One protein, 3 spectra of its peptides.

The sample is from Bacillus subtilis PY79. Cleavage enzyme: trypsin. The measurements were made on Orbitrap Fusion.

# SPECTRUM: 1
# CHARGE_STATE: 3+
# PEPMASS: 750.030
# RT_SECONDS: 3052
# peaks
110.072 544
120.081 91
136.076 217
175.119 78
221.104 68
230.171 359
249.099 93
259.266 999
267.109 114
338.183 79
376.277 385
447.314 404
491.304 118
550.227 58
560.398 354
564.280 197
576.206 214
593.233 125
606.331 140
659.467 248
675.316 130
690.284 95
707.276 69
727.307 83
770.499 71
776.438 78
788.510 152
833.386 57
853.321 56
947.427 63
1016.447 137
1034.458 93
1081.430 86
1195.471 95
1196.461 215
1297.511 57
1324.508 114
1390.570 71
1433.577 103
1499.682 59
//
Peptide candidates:
1) [TMT6plex]-SDQDTGNSFYQGLN[Deamidated]DK[TMT6plex] (confidence 0.99)
Fragment assignments: y1+ = 376.28, y2+ = 491.30, y3+ = 606.33, y5+ = 776.44, b4+ = 675.32, b6+ = 833.39, b7+ = 947.43, b8+ = 1034.46, b8-H2O+ = 1016.45, Imm-F = 120.08, Imm-Y = 136.08, cleaved tag = 230.17

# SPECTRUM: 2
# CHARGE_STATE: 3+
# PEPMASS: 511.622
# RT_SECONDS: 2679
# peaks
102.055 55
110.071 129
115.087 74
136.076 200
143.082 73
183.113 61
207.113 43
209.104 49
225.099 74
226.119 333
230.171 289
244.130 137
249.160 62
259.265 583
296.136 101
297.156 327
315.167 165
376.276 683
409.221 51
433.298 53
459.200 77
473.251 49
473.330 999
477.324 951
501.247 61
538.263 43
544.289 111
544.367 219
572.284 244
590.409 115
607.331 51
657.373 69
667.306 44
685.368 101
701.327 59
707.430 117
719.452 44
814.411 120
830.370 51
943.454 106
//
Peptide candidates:
1) LYSHAIEEITK[TMT6plex] (confidence 0.99)
Fragment assignments: y1+ = 376.28, y2+ = 477.32, y3+ = 590.41, y4+ = 719.45, b4+ = 501.25, b5+ = 572.28, b6+ = 685.37, b7+ = 814.41, b8+ = 943.45, a2+ = 249.16, a4+ = 473.25, a5+ = 544.29, a6+ = 657.37, internal SHA = 296.14, internal SHAI = 409.22, internal YSHA = 459.20, Imm-E = 102.06, Imm-H = 110.07, Imm-Y = 136.08, cleaved tag = 230.17

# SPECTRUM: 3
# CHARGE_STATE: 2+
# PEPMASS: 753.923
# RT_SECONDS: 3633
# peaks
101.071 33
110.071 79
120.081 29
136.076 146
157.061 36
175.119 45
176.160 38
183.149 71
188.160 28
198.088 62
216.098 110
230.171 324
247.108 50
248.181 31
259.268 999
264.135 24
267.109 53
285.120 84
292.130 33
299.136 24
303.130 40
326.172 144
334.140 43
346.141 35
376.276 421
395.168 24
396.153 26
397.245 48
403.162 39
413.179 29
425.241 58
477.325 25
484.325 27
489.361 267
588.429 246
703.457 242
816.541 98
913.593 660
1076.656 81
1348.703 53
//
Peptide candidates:
1) AGSSQYPIDVLK[TMT6plex] (confidence 0.99)
Fragment assignments: y1+ = 376.28, y2+ = 489.36, y3+ = 588.43, y4+ = 703.46, y5+ = 816.54, y6+ = 913.59, y7+ = 1076.66, b3+ = 216.10, b4+ = 303.13, b3-H2O+ = 198.09, b4-H2O+ = 285.12, b5-H2O+ = 413.18, a2+ = 101.07, internal QY-CO = 264.14, internal QY = 292.13, internal PID = 326.17, internal PIDV = 425.24, Imm-Y = 136.08, cleaved tag = 230.17

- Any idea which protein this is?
  Oligopeptidase PepF (pepF, O31605).

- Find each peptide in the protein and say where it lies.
  SDQDTGNSFYQGLNDK (148-163), LYSHAIEEITK (202-212), AGSSQYPIDVLK (623-634).

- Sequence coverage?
  Together they cover 39 out of 670 residues (6%).